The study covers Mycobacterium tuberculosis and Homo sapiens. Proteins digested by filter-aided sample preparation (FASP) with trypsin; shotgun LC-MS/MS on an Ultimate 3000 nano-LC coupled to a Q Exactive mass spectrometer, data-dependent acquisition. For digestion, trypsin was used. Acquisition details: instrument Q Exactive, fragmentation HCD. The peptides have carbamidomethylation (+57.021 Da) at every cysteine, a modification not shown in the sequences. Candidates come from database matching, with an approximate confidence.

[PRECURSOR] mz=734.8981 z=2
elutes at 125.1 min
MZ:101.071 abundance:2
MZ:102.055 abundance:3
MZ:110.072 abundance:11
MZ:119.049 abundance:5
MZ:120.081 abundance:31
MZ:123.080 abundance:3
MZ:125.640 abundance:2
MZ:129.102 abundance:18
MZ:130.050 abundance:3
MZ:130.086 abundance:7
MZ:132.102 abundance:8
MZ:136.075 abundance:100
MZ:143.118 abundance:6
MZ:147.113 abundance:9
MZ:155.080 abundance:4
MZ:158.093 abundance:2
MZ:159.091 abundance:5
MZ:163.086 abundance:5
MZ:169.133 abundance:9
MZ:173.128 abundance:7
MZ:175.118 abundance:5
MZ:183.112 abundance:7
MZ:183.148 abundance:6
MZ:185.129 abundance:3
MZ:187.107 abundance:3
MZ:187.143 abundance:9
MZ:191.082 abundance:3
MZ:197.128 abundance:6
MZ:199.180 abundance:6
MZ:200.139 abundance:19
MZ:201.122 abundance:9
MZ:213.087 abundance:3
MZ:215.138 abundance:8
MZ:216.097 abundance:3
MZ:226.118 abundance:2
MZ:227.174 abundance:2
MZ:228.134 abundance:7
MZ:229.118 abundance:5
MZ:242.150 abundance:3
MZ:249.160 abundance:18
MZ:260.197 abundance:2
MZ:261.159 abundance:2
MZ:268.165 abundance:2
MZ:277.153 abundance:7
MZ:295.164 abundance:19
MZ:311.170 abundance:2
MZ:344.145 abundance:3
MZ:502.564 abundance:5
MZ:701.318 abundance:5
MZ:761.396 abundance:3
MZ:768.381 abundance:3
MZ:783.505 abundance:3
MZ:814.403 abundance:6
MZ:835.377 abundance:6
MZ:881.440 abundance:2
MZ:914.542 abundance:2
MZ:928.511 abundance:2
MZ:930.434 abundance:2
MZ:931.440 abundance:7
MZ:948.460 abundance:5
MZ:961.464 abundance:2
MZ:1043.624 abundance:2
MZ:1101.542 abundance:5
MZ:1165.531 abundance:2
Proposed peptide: LYNTLDDLLLYI, probability 70%
Observed mass: 1467.782 Da
Peak assignments: 132.102 y1; 295.164 y2; 277.153 b2; 835.377 b7; 948.460 b8; 931.440 b8-NH3; 249.160 a2; 344.145 int LDD; 136.075 imm. Y